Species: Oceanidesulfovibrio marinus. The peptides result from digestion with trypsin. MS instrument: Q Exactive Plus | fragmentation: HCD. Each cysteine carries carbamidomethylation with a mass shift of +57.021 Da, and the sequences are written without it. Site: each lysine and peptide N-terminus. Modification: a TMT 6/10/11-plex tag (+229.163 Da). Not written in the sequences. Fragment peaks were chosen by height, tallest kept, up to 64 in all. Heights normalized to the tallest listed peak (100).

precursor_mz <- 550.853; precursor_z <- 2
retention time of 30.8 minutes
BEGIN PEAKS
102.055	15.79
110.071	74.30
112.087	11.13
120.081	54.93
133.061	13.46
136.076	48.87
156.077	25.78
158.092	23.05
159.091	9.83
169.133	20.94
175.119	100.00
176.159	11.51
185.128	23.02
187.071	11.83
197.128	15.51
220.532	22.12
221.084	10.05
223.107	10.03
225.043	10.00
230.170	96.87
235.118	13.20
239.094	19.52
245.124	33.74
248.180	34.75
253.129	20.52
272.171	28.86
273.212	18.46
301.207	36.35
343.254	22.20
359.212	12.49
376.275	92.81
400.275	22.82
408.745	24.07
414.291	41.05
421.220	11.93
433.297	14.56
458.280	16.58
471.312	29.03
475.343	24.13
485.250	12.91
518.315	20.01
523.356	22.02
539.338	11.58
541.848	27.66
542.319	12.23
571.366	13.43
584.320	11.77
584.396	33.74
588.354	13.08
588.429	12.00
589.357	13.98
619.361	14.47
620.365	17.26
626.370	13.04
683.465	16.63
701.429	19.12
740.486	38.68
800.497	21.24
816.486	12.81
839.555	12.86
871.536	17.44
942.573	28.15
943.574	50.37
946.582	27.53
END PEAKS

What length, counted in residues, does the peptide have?
9 residues.

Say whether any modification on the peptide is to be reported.
None to report.

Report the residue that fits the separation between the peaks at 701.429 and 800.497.
Observed 99.068, residue mass 99.068, matched to valine (V).

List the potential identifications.
AVALVGVSR - high

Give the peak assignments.
y1 175.12, tag ion 230.17, b6 740.49, b1 301.21, y2-NH3 245.12, b4 584.40, b3 471.31, precursor-H2O 2+ 541.85, y1-NH3 158.09, b2 400.28, y8 800.50, y7 701.43, a1 273.21, b5 683.47, b7 839.56, Imm-R-NH3 112.09

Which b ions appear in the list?
b1, b2, b3, b4, b5, b6 and b7.

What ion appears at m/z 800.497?
Ion y8 is the peak at m/z 800.497: the last 8 residues (VALVGVSR), charge 1+.

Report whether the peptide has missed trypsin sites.
None.

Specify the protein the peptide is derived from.
histidine kinase (DQK91_01155, A0A6P1ZMP8), residues 1055 to 1063 (not unique: other genes encoding it, 1).